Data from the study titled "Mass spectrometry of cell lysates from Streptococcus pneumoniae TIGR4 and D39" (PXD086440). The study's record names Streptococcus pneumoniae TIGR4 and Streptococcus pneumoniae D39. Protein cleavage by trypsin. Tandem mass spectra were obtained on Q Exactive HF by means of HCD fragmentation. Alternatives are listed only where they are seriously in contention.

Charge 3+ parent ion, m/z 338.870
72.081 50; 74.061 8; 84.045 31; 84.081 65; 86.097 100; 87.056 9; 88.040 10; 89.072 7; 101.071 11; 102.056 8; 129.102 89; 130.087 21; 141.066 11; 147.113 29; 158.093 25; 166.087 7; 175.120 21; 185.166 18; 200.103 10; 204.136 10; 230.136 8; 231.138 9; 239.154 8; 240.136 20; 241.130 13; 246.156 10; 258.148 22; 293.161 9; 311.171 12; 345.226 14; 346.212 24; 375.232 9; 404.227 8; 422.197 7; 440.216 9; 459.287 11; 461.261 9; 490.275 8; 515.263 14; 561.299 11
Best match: not identified
Measured neutral mass: 1013.588 Da